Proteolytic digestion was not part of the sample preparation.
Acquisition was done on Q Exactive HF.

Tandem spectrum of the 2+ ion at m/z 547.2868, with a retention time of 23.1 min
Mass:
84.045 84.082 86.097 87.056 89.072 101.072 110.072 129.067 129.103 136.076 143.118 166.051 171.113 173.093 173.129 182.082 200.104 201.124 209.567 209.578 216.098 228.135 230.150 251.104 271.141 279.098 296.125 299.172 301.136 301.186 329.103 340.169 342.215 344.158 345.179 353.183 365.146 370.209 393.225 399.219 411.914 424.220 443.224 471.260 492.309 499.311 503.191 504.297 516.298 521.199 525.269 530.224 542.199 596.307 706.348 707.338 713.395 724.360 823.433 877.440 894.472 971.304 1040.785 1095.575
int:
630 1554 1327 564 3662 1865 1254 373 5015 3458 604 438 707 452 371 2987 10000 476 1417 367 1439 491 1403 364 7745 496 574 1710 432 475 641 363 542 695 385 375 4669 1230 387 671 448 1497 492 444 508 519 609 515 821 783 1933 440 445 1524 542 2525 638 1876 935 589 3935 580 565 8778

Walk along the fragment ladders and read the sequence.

The precursor, m/z 547.2868 with charge state 2+, has neutral mass 1092.559 Da.

y series, C-terminal end first, starting from the mass of water plus a proton (19.018):
y1 182.082: +163.064 = Y
y2 296.125: +114.043 = N
y3 424.220: +128.095 = K
y4 525.269: +101.049 = T
y5 596.307: +71.038 = A
y6 724.360: +128.053 = Q
y7 823.433: +99.073 = V
y8 894.472: +71.039 = A
Interval from the last y ion to the full peptide (MH+): 199.09 = tentatively A + Q, order unknown

b ladder, read from the N-terminal end, beginning with a proton (1.007):
b2 200.104: +199.097 = tentatively A + Q, order unknown
b3 271.141: +71.037 = A
b4 370.209: +99.068 = V

So far the sequence reads (199.097 Da)AVQATKNY, with masses in place of the unread parts.

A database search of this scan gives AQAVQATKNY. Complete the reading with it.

199.097: AQ, 199.096 by calculation
Whole peptide: calculated 1092.556 Da, measured 1092.559.

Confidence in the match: 99%
Peak identities: b2 = 200.104, b3 = 271.141, y8 = 894.472, immonium Y = 136.076, y1 = 182.082, y6-NH3 = 707.338, y4 = 525.269, y6 = 724.360, immonium Q = 101.072, int(QAV) = 299.172, immonium K-NH3 = 84.082, y5 = 596.307, y3 = 424.220, int(TK) = 230.150, b4 = 370.209, y7 = 823.433, int(AV) = 171.113, immonium Q-NH3 = 84.045, int(AV-CO) = 143.118, y8-NH3 = 877.440, y2 = 296.125, immonium N = 87.056, a4 = 342.215, y6-H2O = 706.348, y2-NH3 = 279.098, int(VQ) = 228.135, int(ATK) = 301.186, int(AT) = 173.093, b4-NH3 = 353.183